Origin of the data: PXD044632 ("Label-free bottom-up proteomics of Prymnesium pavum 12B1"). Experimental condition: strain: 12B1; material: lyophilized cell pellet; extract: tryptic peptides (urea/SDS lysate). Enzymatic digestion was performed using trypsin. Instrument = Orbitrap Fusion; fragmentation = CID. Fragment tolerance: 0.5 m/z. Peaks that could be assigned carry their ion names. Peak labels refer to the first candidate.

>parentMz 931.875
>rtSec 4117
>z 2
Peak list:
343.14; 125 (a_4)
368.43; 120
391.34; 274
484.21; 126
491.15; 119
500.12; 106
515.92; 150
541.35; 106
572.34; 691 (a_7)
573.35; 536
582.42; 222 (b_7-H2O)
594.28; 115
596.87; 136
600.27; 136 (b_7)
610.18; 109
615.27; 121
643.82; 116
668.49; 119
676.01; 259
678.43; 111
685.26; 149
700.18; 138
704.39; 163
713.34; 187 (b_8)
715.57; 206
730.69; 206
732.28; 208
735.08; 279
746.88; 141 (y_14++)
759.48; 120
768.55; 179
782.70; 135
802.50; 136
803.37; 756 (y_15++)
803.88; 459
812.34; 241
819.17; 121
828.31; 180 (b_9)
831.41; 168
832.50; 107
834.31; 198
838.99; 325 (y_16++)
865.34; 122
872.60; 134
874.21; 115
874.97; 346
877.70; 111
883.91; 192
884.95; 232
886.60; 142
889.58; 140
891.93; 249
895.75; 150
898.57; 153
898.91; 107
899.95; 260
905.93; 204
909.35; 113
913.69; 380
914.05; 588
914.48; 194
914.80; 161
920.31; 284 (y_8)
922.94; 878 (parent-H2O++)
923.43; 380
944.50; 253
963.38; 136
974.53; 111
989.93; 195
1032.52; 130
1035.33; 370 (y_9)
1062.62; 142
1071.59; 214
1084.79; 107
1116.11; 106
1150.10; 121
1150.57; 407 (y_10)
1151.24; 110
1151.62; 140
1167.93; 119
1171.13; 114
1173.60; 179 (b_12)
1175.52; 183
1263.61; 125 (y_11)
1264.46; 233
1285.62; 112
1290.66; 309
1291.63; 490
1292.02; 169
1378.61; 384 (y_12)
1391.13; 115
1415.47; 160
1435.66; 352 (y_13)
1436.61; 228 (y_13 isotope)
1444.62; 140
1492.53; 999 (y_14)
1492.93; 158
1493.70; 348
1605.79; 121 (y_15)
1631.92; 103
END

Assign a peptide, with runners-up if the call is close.
DAALGGDLDDDDDDEVGR
Assignment confidence: very high